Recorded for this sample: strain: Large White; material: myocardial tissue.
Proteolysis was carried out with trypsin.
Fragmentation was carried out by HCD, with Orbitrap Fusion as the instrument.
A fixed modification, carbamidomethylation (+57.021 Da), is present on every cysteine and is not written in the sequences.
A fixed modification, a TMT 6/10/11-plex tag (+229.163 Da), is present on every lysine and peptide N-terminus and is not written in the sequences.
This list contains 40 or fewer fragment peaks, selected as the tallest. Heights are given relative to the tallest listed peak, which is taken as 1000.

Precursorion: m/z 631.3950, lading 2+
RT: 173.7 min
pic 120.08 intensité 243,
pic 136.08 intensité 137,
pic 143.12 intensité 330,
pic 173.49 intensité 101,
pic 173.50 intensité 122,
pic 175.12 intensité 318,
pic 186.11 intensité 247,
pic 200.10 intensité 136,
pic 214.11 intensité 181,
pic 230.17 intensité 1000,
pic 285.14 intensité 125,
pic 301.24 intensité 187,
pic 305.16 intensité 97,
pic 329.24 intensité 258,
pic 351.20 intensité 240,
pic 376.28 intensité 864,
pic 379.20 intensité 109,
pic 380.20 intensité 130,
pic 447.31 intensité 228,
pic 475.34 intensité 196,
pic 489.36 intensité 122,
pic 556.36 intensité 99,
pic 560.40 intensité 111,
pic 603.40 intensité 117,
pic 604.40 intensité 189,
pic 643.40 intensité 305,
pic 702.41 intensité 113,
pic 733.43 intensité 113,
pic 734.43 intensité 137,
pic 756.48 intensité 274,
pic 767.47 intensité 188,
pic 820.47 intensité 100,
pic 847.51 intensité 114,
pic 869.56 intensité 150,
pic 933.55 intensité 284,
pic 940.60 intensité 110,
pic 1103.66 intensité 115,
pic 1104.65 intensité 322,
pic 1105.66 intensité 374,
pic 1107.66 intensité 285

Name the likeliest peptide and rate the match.
* VINSILAFR, 0.99

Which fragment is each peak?
imm F at 120.08, y1 at 175.12, intact tag at 230.17, a1 at 301.24, y2-17 at 305.16, b1 at 329.24, b3 at 556.36, b4 at 643.40, b5 at 756.48, y7 at 820.47, b6 at 869.56, y8 at 933.55, b7 at 940.60

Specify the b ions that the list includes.
b1, b3, b4, b5, b6 and b7.